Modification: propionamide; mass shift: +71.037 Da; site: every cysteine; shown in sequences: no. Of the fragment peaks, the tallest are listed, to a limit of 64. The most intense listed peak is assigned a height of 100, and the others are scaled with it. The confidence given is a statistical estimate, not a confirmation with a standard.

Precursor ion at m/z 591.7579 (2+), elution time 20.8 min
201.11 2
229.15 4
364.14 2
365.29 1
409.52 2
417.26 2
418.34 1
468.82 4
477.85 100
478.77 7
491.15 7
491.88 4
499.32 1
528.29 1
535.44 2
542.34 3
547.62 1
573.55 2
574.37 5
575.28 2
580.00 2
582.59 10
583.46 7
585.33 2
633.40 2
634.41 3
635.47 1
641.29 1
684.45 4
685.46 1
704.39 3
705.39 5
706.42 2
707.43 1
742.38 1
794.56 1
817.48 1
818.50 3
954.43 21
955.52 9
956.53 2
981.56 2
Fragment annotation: 229.15: b2, 468.82: y7-18^2, 477.85: y7^2, 582.59: p-18^2, 705.39: b6, 706.42: b6 iso1, 954.43: y7, 955.52: y7 iso1
Possible peptides:
1. VEPDTYECR (fairly high)
Formula: C49H75N13O19S
Theoretical neutral mass: 1181.5023 Da
Matched intensity: 65%
Cleavages seen: 2 of 8
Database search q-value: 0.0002

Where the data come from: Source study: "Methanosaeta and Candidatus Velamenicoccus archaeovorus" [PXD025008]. Enzyme used for proteolysis: trypsin. The instrument in this experiment was LTQ Orbitrap Velos; ions were fragmented by CID. Expect fragment mass errors of up to 0.5 m/z.